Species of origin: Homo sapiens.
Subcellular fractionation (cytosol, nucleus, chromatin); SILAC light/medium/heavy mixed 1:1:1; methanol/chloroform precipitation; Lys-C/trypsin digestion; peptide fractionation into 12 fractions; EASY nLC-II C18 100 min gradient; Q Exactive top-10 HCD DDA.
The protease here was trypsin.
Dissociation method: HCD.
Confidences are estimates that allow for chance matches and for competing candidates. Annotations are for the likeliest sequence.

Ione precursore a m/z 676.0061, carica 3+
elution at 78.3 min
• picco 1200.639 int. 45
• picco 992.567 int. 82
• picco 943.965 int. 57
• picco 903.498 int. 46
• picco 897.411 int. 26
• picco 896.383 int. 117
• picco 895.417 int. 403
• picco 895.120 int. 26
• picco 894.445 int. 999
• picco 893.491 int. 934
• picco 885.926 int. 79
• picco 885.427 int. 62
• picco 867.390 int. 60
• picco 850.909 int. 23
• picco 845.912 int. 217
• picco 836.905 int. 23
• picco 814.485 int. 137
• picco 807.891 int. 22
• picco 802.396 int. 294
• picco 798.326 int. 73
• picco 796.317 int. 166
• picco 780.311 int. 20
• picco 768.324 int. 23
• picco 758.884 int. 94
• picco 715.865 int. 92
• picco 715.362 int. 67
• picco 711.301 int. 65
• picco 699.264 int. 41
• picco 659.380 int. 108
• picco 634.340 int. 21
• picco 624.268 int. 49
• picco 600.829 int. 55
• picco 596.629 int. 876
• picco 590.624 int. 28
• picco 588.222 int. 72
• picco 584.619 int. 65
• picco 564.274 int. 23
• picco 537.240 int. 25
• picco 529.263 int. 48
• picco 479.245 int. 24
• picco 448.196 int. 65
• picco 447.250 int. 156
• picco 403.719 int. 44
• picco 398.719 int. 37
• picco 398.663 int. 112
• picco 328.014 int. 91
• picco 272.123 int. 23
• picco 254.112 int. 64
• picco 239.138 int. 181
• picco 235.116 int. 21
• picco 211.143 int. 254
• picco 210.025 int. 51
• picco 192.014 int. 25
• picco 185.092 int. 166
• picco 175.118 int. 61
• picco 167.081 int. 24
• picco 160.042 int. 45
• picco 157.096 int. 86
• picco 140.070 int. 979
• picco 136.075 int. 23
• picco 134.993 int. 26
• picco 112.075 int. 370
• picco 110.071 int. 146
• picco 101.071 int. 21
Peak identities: imm. Q = 101.071; imm. H = 110.071; a1 = 112.075; b1 = 140.070; internal-PS-CO = 157.096; internal-PS-H2O = 167.081; y1 = 175.118; internal-PS = 185.092; a2 = 211.143; internal-PH = 235.116; b2 = 239.138; internal-PSS-H2O = 254.112; internal-PSS = 272.123; y7++ = 398.719; y8++ = 447.250; y17+++ = 564.274; y18+++ = 596.629; y11++ = 600.829; y6 = 659.380; y14++ = 715.362; y14++ 13C = 715.865; y15++ = 758.884; y16++ = 802.396; y17-H2O++ = 836.905; y17++ = 845.912; y18-H2O++ = 885.427; y18-NH3++ = 885.926; y8 = 893.491; y18++ = 894.445; y19++ = 943.965; y9 = 992.567; y11 = 1200.639
Rank 1: [Acetyl]-PVPSSSGGDAHVPHGSQVIR
Est. probability: 99%
Next best: none in contention
Modified residues: acetylation on the N-terminus
Error: -3.1 ppm
Source protein: Presequence protease, mitochondrial (PITRM1, Q5JRX3)
Position in protein: 821-840
Organism: Homo sapiens
Measured neutral mass: 2024.996 Da